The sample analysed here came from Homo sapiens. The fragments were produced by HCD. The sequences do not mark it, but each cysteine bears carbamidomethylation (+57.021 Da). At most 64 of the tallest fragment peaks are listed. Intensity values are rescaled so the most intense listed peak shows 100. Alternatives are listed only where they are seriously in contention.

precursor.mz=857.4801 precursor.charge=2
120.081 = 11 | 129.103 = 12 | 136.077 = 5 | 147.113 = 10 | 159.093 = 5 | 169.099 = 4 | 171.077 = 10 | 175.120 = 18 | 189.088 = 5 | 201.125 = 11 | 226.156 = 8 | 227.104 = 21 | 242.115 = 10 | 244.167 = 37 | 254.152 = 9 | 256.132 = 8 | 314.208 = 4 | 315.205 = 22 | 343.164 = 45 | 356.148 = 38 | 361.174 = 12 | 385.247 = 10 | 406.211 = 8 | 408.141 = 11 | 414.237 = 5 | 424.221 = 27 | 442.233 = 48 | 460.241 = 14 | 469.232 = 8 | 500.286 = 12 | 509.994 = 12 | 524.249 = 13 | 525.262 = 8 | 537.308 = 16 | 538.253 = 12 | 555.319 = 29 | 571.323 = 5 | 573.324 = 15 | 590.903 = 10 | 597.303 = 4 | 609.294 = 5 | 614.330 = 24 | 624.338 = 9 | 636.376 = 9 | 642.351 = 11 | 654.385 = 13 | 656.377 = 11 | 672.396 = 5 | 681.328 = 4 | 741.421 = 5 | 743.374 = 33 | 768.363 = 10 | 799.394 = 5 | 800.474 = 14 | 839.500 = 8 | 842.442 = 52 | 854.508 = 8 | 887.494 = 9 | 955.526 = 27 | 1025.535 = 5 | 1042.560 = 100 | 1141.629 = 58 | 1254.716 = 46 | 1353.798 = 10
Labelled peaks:
1042.56 y10
1141.63 y11
842.44 y8
442.23 b5-18
1254.72 y12
343.16 b4-18
244.17 y2
743.37 y7
555.32 b6-18
955.53 y9
614.33 y6
315.21 y3
573.32 b6
460.24 b5
654.39 b7-18
361.17 b4
500.29 y5
129.10 y1-18
201.13 int TV
242.12 b3-18
147.11 y1
385.25 int ATVL
171.08 b2-18
226.16 y2-18
854.51 b9-18
189.09 b2
672.40 b7
571.32 y11^2
741.42 b8-18
1025.54 y10-17
314.21 int TVL
597.30 y6-17
169.10 int AP
Suggested sequence: STATVLVSLVENGQAPK
Chance of being right: 0.99
Mods: none
Formula: C74H128N20O26
Error: +8.6 ppm
Share of listed intensity explained: 67%
Bonds covered: 13 of 16
Protein match: Protocadherin alpha-12 (PCDHA12, Q9UN75)
Residues: 661-677
Order not shown by the fragments: S1-T2, A3-T4, G13-Q14